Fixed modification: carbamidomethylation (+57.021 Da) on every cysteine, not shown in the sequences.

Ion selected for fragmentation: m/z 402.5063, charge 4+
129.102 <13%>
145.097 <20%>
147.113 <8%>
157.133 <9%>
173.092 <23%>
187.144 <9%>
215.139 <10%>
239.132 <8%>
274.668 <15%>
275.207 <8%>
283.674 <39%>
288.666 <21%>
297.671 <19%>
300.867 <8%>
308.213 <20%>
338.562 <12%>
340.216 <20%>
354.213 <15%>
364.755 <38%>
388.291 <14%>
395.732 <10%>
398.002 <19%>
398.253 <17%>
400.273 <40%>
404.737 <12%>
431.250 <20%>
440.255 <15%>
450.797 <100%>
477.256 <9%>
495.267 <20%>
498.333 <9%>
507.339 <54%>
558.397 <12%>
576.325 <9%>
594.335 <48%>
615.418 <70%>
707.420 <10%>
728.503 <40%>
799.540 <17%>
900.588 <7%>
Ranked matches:
* KHGATVLTALGGILKK	confident, 99%
Modifications: none
Theoretical neutral mass: 1605.9930 Da
Bonds covered: 10 of 15
Taxon: Homo sapiens
Residues whose order the peaks leave open: K1-T5, G12-I13
What each peak is: [(147.113, "y1"), (275.207, "y2"), (388.291, "y3"), (558.397, "y5"), (615.418, "y6"), (308.213, "y6++"), (728.503, "y7"), (364.755, "y7++"), (799.540, "y8"), (400.273, "y8++"), (900.588, "y9"), (450.797, "y9++"), (300.867, "y9+++"), (507.339, "y10++"), (338.562, "y10+++"), (495.267, "b5"), (594.335, "b6"), (297.671, "b6++"), (707.420, "b7"), (354.213, "b7++"), (404.737, "b8++"), (440.255, "b9++"), (129.102, "y1-H2O"), (498.333, "y10-H2O++"), (477.256, "b5-H2O"), (239.132, "b5-H2O++"), (576.325, "b6-H2O"), (288.666, "b6-H2O++"), (395.732, "b8-H2O++"), (431.250, "b9-H2O++"), (398.002, "p-H2O++++"), (398.253, "p-NH3++++"), (145.097, "AT-CO internal"), (173.092, "AT internal"), (187.144, "LT-CO internal"), (215.139, "LT internal")]

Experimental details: Organism: Homo sapiens. Sample details: clinical group: histologically normal; time: adult; material: heart; extract: SDS-PAGE gel protein fractionation; method: gel fractionation, LTQ Orbitrap Velos; fraction: 23. Cleavage enzyme: trypsin. Frag. method: HCD.